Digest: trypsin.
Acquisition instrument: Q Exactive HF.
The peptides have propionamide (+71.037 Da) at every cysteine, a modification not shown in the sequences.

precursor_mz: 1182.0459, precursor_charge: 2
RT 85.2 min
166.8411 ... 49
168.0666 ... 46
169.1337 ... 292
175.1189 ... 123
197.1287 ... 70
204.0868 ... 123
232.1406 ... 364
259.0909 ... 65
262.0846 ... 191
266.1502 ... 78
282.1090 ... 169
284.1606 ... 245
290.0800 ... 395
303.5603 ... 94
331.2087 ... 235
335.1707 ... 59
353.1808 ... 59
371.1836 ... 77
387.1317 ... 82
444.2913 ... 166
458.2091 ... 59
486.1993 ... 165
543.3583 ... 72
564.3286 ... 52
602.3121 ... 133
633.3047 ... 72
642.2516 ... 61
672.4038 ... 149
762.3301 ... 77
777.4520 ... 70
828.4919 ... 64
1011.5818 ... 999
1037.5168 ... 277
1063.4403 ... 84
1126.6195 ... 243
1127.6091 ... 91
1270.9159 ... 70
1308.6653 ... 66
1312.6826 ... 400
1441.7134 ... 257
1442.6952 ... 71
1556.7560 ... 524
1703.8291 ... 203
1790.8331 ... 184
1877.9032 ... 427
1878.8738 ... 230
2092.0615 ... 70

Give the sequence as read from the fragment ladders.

Precursor record: m/z 1182.0459 | charge 2+ | neutral mass 2362.077 Da.

The y series is read from the C-terminus and starts from water plus a proton (19.018):
y1 175.1189: +156.1011 = R
y2 232.1406: +57.0217 = G
y3 331.2087: +99.0681 = V
y4 444.2913: +113.0826 = L/I
y5 543.3583: +99.0670 = V
y6 672.4038: +129.0455 = E
y 1011.5818: +339.1780 = an unread stretch
y 1126.6195: +115.0377 = D
y 1312.6826: +186.0631 = W
y 1441.7134: +129.0308 = E
y 1556.7560: +115.0426 = a mass that would fit D
y 1703.8291: +147.0731 = F
y 1877.9032: +174.0741 = a mass that would fit S + S
Step from the final y ion to the whole peptide (MH+): 485.18 = an unread stretch

From a start of one proton (1.007), the b ions read from the N-terminal end:
b2 290.0800: +289.0727 = a gap that may be C(+71.04) + D (this step gives no order)
b3 387.1317: +97.0517 = P
b4 486.1993: +99.0676 = V

From these steps alone: (289.0727 Da)PV(174.0741 Da)F(115.0426 Da)EWD(339.1780 Da)EVLVGR. L is written for L/I.

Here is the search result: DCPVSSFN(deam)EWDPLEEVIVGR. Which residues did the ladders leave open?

The gap of 289.0727 is DC(pam), calculated 289.073.
The gap of 174.0741 is SS, calculated 174.064.
The gap of 115.0426 is N(deam), calculated 115.027.
The gap of 339.1780 is PLE, calculated 339.179.
The peptide's calculated mass is 2362.079 Da.

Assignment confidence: confident
Explained peaks:
- y9, 1011.5818
- y13, 1556.7560
- y16, 1877.9032
- y11, 1312.6826
- b2, 290.0800
- y2, 232.1406
- internal PV-CO, 169.1337
- y18(2+), 1037.5168
- y12, 1441.7134
- internal PVS, 284.1606
- y10, 1126.6195
- y3, 331.2087
- y14, 1703.8291
- a2, 262.0846
- y15, 1790.8331
- y4, 444.2913
- b4, 486.1993
- y6, 672.4038
- y1, 175.1189
- b3, 387.1317
- internal PVS-H2O, 266.1502
- y5, 543.3583
- internal PV, 197.1287
- internal EE, 259.0909
- b6-H2O, 642.2516
- a4, 458.2091